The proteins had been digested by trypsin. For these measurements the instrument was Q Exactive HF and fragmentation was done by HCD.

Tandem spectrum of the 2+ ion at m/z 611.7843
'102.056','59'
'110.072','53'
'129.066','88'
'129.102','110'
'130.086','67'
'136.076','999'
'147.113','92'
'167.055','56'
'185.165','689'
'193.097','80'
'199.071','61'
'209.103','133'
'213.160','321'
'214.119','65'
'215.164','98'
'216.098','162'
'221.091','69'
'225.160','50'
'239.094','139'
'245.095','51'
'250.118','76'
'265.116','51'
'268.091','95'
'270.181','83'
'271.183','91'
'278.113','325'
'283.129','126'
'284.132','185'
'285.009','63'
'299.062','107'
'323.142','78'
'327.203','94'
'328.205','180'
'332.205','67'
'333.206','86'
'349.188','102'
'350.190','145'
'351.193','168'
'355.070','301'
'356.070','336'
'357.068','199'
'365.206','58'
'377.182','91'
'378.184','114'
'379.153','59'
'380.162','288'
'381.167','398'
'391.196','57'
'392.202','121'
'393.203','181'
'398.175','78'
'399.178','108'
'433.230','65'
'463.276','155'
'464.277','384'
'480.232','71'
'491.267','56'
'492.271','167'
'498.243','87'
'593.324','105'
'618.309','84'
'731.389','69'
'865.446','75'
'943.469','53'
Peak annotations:
102.056	imm E
129.102	y1-H2O
130.086	y1-NH3
147.113	y1
199.071	b2-NH3
216.098	b2
618.309	y5
731.389	y6
943.469	y8-CH4SO
Candidate sequences:
1) TNEM[Oxidation]IDNLEK	90%
Mods: oxidation on M4 | Elemental formula: C49H83N13O21S | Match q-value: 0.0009